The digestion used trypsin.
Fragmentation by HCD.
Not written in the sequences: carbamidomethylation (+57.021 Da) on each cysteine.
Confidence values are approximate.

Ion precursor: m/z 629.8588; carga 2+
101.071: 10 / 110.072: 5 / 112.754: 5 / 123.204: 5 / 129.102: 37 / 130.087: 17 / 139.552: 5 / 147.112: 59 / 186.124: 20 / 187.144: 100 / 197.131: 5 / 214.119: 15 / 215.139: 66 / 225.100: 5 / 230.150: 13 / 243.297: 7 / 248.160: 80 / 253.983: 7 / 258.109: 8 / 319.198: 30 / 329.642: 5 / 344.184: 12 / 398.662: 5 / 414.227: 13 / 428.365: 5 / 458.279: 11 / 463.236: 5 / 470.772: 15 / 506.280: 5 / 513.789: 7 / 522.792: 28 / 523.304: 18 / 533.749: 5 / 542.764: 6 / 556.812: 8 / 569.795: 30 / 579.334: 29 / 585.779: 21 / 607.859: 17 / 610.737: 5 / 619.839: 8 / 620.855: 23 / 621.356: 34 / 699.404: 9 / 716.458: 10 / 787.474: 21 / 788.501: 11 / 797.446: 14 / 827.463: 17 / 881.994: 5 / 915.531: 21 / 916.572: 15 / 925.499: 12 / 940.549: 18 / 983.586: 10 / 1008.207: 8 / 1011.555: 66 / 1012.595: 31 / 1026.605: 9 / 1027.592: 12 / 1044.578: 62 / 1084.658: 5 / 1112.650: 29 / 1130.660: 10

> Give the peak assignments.
187.144 [a2], 248.160 [y2], 1011.555 [b9], 215.139 [b2], 1044.578 [y9], 147.112 [y1], 129.102 [y1-H2O], 621.356 [precursor-NH3++], 319.198 [y3], 579.334 [y10++], 522.792 [y9++], 620.855 [precursor-H2O++], 915.531 [y8], 787.474 [y7], 130.087 [y1-NH3], 470.772 [b8++], 230.150 [y2-H2O], 414.227 [b7++], 344.184 [b3], 458.279 [y8++], 101.071 [Imm-Q], 699.404 [y6-NH3], 258.109 [int. EQ], 556.812 [b10++], 513.789 [y9-H2O++], 197.131 [b2-H2O], 506.280 [b9++]

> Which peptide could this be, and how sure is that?
TLEQARQLATK (confidence 99%)

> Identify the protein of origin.
Microtubule-actin cross-linking factor 1, isoforms 6/7 (MACF1, O94854), residues 1683 to 1693.